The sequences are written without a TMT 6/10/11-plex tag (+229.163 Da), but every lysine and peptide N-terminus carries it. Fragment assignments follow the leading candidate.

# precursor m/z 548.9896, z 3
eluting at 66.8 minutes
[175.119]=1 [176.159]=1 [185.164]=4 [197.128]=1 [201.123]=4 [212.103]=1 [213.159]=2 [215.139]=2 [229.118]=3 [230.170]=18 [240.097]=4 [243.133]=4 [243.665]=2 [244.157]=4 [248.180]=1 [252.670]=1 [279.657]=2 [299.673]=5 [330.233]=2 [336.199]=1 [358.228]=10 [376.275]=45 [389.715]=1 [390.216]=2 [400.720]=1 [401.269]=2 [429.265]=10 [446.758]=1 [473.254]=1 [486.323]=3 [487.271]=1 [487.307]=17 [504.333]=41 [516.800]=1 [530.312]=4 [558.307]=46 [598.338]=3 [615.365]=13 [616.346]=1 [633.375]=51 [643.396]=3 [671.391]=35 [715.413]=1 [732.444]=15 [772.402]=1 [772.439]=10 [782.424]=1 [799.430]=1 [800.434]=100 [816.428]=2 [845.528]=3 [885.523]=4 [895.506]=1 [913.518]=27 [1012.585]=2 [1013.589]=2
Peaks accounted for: 800.434 = b5; 633.375 = y3; 558.307 = b3; 376.275 = y1; 504.333 = y2; 671.391 = b4; 913.518 = b6; 230.170 = cleaved tag; 487.307 = y2-NH3; 732.444 = y4; 615.365 = y3-H2O; 772.439 = a5; 429.265 = b2; 358.228 = b1; 530.312 = a3; 243.133 = EL internal; 885.523 = a6; 201.123 = VE-CO internal; 185.164 = LV-CO internal; 244.157 = y2-NH3++; 643.396 = a4; 229.118 = VE internal; 486.323 = y2-H2O; 845.528 = y5; 330.233 = a1; 213.159 = LV internal; 1012.585 = b7; 401.269 = a2; 215.139 = EL-CO internal; 616.346 = y3-NH3; 782.424 = b5-H2O; 252.670 = y2++; 895.506 = b6-H2O; 715.413 = y4-NH3
Assignment: QAELELVEQK
Confidence: confident
Mass error: -1.8 ppm
Source protein: Presequence protease, mitochondrial (CG3107, Q9V9E3)
Protein's organism: Drosophila melanogaster
Stretches of unproven order: none

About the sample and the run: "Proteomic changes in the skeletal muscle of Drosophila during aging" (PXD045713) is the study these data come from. This one is from Drosophila melanogaster. Sample details: run type: fraction series; strain: w1118; material: thorax (skeletal muscle), male; mixed conditions: age 1 week and 8 weeks; fraction: 4. Digested with trypsin. The instrument was Orbitrap Fusion, and the fragmentation method was HCD.